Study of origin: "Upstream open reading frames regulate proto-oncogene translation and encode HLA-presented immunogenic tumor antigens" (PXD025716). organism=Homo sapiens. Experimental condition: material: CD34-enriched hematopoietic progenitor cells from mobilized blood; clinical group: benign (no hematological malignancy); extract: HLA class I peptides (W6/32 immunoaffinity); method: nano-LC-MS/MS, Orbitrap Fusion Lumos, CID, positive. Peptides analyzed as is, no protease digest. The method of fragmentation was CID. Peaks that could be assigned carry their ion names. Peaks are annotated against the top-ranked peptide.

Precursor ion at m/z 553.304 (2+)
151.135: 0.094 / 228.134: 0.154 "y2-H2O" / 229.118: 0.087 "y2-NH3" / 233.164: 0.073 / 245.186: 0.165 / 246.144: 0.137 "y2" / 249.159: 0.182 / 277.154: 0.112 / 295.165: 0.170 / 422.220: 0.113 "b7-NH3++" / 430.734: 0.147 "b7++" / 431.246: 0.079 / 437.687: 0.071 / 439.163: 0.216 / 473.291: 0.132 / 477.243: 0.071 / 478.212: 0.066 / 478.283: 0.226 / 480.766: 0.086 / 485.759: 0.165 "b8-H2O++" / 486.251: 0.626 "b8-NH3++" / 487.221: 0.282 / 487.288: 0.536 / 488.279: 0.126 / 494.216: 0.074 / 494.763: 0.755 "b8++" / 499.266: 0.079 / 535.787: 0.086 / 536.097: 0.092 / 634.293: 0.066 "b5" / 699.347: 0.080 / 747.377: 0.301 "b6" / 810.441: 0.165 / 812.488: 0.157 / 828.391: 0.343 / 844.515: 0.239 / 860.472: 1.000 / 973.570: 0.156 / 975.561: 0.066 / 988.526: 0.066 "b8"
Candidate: TRDFNLLQV
Chance of being right: 0.99
Chemical formula: C49H80N14O15; Calculated mass: 1104.5928 Da; Intensity explained: 33%; Bonds covered: 4 of 8; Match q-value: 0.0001; Protein: Cytokine-like protein 1 (CYTL1, Q9NRR1)